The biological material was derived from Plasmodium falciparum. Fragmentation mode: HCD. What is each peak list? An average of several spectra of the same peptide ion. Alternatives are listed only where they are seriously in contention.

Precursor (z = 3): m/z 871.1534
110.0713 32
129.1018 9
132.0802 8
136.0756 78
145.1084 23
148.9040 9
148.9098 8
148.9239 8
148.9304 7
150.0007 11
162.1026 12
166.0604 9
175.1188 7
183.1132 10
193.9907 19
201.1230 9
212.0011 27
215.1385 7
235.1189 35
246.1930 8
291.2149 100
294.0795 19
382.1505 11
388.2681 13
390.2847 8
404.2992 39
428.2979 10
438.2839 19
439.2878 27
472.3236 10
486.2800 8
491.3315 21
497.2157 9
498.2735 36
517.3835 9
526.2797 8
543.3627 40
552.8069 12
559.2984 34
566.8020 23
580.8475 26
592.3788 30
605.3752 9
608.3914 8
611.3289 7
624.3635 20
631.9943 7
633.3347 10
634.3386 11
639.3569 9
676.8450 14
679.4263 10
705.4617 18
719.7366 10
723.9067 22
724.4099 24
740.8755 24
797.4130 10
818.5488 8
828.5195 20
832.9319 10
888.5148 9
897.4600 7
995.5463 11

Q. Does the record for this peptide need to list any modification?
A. Yes; an iTRAQ 4-plex tag on the N-terminus, an iTRAQ 4-plex tag on K4 and an iTRAQ 4-plex tag on K19.

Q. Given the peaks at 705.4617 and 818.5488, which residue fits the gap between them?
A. The gap equals 113.0871 and corresponds to leucine or isoleucine (L/I), which has a residue mass of 113.0841.

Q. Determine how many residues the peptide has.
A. It contains 19 residues.

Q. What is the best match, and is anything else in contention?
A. [iTRAQ4plex]-SVNK[iTRAQ4plex]YDHYGQIAELLTSLK[iTRAQ4plex]
How sure: near certain, 99%

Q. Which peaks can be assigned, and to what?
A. [(110.07, "Imm-H"), (136.08, "Imm-Y"), (145.11, "whole tag"), (183.11, "SL-H2O internal"), (201.12, "SL internal"), (215.14, "LT internal"), (291.21, "y1"), (404.30, "y2"), (491.33, "y3"), (498.27, "b6++"), (566.80, "b7++"), (592.38, "y4"), (676.85, "b9++"), (705.46, "y5"), (740.88, "b10++"), (797.41, "b11++"), (818.55, "y6"), (832.93, "b12++"), (897.46, "b13++"), (995.55, "b6")]

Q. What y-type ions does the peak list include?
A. y1, y2, y3, y4, y5 and y6.

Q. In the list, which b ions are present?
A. b6, b7, b9, b10, b11, b12 and b13.